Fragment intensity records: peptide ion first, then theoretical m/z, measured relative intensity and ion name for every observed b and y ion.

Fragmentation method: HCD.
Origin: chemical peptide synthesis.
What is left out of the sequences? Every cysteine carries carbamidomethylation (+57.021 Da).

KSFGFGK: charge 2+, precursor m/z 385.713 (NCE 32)
147.113/90 y1
204.134/61 y2
351.203/28 y3
363.203/7 b3
408.224/53 y4
420.224/7 b4
555.293/31 y5
624.314/13 b6
642.325/100 y6

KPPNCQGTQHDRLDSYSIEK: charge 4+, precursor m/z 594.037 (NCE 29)
147.113/21 y1
226.155/11 b2
276.155/9 y2
299.144/4 b5^2
363.174/2 b6^2
389.239/1 y3
437.251/4 b4
442.208/2 b8^2
454.893/6 y11^3
476.271/4 y4
531.262/3 y13^3
549.927/10 b14^3
550.269/11 y14^3
555.793/4 y9^2
574.767/1 b10^2
578.937/2 b15^3
613.307/10 y10^2
633.292/2 b16^3
646.299/2 y16^3
662.302/9 b17^3
681.836/26 y11^2
684.313/4 y17^3
716.664/69 y18^3
725.340/1 b6
726.367/10 y6
743.011/13 b19^3
745.865/17 y12^2
749.015/100 y19^3
782.361/4 b7
796.389/10 y13^2
824.386/3 b14^2
824.900/29 y14^2
867.902/1 b15^2
883.409/2 b8
888.929/3 y15^2
949.434/4 b16^2
968.945/6 y16^2
992.950/13 b17^2
1011.468/3 b9
1025.966/5 y17^2
1049.492/4 b18^2
1074.492/3 y18^2

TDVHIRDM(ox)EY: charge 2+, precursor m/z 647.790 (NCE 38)
182.081/48 y1
217.082/100 b2
311.124/2 y2
316.150/3 b3
361.701/4 b6^2
419.214/23 b7^2
453.209/42 b4
490.219/45 y7^2
492.732/9 b8^2
539.753/9 y8^2
557.253/6 b9^2
566.293/10 b5
722.394/7 b6
729.287/34 y5
837.421/14 b7
842.371/55 y6
979.430/36 y7
984.457/3 b8
1078.499/3 y8

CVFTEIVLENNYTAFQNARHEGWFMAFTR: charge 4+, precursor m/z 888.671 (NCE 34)
175.119/46 y1
260.106/100 b2
407.175/33 b3
494.272/10 y4
625.313/11 y5
637.265/16 b5
719.346/16 y11^2
750.349/31 b6
754.864/12 y12^2
772.381/16 y6
803.387/17 b20^3
811.886/14 y13^2
875.915/23 y14^2
949.449/39 y15^2
984.968/70 y16^2
1015.482/25 y8
1015.487/25 y25^3
1035.492/88 y17^2
1117.023/32 y18^2
1174.045/26 y19^2
1231.066/59 y20^2
1295.588/53 y21^2
1352.130/33 y22^2
1401.664/29 y23^2

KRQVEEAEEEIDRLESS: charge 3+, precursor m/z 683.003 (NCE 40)
106.050/57 y1
193.082/60 y2
285.203/26 b2
321.190/14 b5^2
385.711/31 b6^2
413.262/23 b3
421.230/39 b7^2
485.751/14 b8^2
512.330/28 b4
550.273/11 b9^2
591.310/70 y5
614.794/8 b10^2
641.373/72 b5
706.337/90 y6
770.416/100 b6
806.900/17 b13^2
819.421/94 y7
841.453/46 b7
927.963/11 b15^2
948.463/93 y8
970.495/53 b8
1077.506/48 y9
1099.538/20 b9
1206.548/15 y10
1228.580/8 b10

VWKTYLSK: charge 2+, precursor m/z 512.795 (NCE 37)
147.113/27 y1
234.145/54 y2
286.155/19 b2
347.229/29 y3
370.221/5 y6^2
463.261/15 y7^2
510.292/28 y4
515.298/4 b4
611.340/85 y5
678.361/1 b5
739.435/100 y6
791.445/2 b6
925.514/27 y7

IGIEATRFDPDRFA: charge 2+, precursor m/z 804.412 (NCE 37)
171.113/7 b2
237.123/3 y2
284.197/4 b3
393.224/33 y3
413.239/3 b4
598.296/6 y10^2
605.304/100 y5
686.354/3 b12^2
720.331/6 y6
741.425/5 b7
888.494/3 b8
1003.521/84 b9
1215.600/9 b11

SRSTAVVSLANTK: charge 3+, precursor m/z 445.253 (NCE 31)
147.113/23 y1
244.140/1 b2
248.160/10 y2
252.132/2 b5^2
317.182/2 y6^2
362.203/13 y3
432.220/5 b4
433.241/38 y4
486.777/1 b10^2
503.257/66 b5
546.325/20 y5
594.323/1 b12^2
602.326/100 b6
633.357/65 y6
701.394/11 b7
732.425/18 y7
788.426/4 b8

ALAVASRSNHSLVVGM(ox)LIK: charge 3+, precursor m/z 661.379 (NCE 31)
147.113/66 y1
185.128/84 b2
256.166/54 b3
355.234/15 b4
504.273/51 b10^2
547.789/61 b11^2
577.338/30 y5
604.331/38 b12^2
653.865/43 b13^2
676.406/21 y6
775.475/29 y7
778.932/18 y14^2
805.428/36 b16^2
814.451/42 y15^2
863.985/59 y16^2
888.559/36 y8
899.504/100 y17^2
975.591/25 y9

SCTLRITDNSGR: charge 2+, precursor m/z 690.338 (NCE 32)
175.119/16 y1
232.140/4 y2
248.070/14 b2
319.172/5 y3
349.118/10 b3
433.215/100 y4
459.741/3 y8^2
462.202/2 b4
474.234/1 b8^2
516.283/5 y9^2
548.242/8 y5
566.807/5 y10^2
574.772/2 b10^2
618.303/12 b5
646.822/2 y11^2
649.290/22 y6
731.387/4 b6
762.374/29 y7
832.435/6 b7
947.461/82 b8
1061.504/9 b9
1148.536/5 b10
1205.558/12 b11